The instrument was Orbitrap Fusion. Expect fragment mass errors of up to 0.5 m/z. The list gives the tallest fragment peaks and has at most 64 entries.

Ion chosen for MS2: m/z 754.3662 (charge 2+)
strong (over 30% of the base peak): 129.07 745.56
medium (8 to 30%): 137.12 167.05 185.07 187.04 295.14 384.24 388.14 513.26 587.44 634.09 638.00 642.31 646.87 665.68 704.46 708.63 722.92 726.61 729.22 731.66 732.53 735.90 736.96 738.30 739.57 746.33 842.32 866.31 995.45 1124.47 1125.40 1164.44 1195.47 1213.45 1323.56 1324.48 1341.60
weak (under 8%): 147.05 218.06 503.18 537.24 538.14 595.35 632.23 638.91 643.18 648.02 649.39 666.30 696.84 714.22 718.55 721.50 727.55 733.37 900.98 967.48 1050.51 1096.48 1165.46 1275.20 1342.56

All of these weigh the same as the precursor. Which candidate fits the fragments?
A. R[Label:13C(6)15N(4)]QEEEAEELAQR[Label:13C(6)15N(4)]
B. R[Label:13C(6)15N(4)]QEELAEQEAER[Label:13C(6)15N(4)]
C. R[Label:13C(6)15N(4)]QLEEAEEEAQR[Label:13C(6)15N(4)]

C

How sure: 99%
Peak annotations:
745.56: p-18^2
185.07: y1
384.24: y3
1323.56: b11
1124.47: b9
1324.48: b11 iso1
995.45: b8
1195.47: b10
866.31: b7
167.05: y1-18
1125.40: b9 iso1
513.26: y4
842.32: y7
642.31: y5
295.14: b2
1341.60: y11
1213.45: y10
649.39: b5-17
1096.48: a9
537.24: b4
666.30: b5
1342.56: y11 iso1
967.48: a8